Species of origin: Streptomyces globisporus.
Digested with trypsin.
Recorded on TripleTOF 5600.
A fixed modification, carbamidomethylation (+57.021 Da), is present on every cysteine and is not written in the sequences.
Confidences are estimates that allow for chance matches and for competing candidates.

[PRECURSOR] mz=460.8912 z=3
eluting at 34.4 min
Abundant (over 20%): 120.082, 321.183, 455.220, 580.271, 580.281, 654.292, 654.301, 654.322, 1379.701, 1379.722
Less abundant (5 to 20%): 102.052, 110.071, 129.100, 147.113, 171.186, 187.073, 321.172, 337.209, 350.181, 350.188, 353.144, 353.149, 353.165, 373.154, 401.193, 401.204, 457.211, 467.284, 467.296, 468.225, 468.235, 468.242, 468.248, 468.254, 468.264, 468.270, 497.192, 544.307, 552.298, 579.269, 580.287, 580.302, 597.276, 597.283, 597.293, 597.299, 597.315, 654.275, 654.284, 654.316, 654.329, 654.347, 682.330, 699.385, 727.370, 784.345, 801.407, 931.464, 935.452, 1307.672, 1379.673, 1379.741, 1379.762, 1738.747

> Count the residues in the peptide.
A total of 12 residues.

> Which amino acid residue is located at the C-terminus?
Lysine, symbol K.

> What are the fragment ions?
  147.113 y1
  321.172 y3
  468.248 y4
  597.283 y5
  654.316 y6
  401.193 y7²⁺
  580.281 b5
  457.211 b8²⁺
  579.269 y5-H2O
  580.271 y5-NH3
  784.345 y7-NH3
  455.220 p-NH3³⁺
  110.071 immonium H
  120.082 immonium F

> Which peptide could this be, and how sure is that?
SQHLNFGEFSSK, high, 99%

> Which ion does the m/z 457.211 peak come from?
That peak, m/z 457.211, is b8²⁺: the first 8 residues (SQHLNFGE), charge 2+.